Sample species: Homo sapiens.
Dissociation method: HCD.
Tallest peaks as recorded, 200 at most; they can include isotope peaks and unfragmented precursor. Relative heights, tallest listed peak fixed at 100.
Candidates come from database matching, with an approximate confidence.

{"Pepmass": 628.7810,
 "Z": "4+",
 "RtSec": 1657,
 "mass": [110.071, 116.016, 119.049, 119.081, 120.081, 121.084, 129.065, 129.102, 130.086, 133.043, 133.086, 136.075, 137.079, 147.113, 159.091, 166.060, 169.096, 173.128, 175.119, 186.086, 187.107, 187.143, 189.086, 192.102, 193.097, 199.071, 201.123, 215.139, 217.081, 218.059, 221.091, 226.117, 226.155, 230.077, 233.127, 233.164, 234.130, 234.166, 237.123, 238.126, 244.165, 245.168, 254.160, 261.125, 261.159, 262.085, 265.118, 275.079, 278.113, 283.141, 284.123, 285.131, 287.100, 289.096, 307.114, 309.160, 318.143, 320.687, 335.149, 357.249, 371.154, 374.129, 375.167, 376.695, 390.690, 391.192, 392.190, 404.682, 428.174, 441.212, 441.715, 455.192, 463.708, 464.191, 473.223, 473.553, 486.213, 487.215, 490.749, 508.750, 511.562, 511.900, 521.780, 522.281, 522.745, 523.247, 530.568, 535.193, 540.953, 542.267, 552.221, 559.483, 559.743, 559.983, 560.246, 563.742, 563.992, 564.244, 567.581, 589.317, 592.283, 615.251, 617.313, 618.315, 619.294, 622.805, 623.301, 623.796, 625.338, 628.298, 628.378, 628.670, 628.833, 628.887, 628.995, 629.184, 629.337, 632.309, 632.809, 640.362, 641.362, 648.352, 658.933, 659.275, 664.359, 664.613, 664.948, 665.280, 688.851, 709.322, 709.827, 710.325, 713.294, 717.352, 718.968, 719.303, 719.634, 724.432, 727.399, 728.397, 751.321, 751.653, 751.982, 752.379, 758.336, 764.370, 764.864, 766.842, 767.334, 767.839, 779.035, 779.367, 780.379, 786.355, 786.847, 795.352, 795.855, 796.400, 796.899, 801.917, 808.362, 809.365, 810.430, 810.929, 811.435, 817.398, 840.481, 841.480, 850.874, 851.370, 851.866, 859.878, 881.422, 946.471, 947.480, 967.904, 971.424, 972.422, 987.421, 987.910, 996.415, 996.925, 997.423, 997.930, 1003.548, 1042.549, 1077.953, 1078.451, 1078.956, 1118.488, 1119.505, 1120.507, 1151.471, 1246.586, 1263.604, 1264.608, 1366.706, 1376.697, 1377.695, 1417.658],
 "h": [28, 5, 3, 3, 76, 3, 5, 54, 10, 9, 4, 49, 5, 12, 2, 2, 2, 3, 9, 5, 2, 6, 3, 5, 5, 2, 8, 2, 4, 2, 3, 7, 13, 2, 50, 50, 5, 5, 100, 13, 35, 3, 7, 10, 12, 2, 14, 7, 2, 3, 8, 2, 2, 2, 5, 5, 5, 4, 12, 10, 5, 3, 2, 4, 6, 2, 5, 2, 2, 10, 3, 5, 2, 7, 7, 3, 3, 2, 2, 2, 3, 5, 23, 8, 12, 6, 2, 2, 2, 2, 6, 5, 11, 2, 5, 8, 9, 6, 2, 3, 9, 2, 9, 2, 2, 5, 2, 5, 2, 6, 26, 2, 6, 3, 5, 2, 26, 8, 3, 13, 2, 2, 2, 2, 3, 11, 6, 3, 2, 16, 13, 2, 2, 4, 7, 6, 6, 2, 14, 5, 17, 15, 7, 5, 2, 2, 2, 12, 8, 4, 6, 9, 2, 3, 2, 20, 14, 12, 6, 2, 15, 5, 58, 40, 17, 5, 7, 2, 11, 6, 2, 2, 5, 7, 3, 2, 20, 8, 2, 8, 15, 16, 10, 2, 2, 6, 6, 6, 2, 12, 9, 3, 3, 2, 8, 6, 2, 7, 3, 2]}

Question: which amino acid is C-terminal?
Arginine (R)

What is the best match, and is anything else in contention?
1. LFPYGGC[+57.0215]QGN[+0.9840]GNKFYSEKEC[+57.0215]R: 95%

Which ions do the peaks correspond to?
120.081 (imm(F)); 121.084 (imm(F) iso1); 133.043 (imm(C(cam))); 136.075 (imm(Y)); 137.079 (imm(Y) iso1); 175.119 (y1+); 230.077 (internal GN[+0.9840]G); 233.164 (a2+); 234.166 (a2+ iso1); 261.159 (b2+); 275.079 (internal GGC[+57.0215]); 278.113 (internal YGG); 287.100 (internal N[+0.9840]GN); 318.143 (internal PYG); 335.149 (y2+); 375.167 (internal PYGG); 404.682 (y6++); 464.191 (y3+); 473.223 (y11+++); 473.553 (y11+++ iso1); 486.213 (y7++); 511.562 (y12+++); 511.900 (y12+++ iso1); 530.568 (y13+++); 535.193 (internal PYGGC[+57.0215]); 559.743 (y8++); 560.246 (y8++ iso1); 563.742 (y19++++); 563.992 (y19++++ iso1); 564.244 (y19++++ iso2); 592.283 (y4+); 617.313 (b6-H2O+); 618.315 (b6-H2O+ iso1); 623.796 (y9++); 664.613 (y17+++); 664.948 (y17+++ iso1); 665.280 (y17+++ iso2); 709.322 (y11++); 709.827 (y11++ iso1); 710.325 (y11++ iso2); 718.968 (y18+++); 719.303 (y18+++ iso1); 719.634 (y18+++ iso2); 751.321 (y19+++); 751.653 (y19+++ iso1); 751.982 (y19+++ iso2); 758.336 (y12-NH3++); 766.842 (y12++); 786.355 (y13-H2O++); 795.352 (b7+); 808.362 (y6+); 809.365 (y6+ iso1); 850.874 (y14-NH3++); 851.370 (y14-NH3++ iso1); 851.866 (y14-NH3++ iso2); 967.904 (y16++); 971.424 (y7+); 972.422 (y7+ iso1); 987.421 (y17-H2O++); 987.910 (y17-NH3++); 996.415 (y17++); 996.925 (y17++ iso1); 997.423 (y17++ iso2); 997.930 (y17++ iso3); 1077.953 (y18++); 1078.451 (y18++ iso1); 1078.956 (y18++ iso2); 1118.488 (y8+); 1246.586 (y9+); 1417.658 (y11+)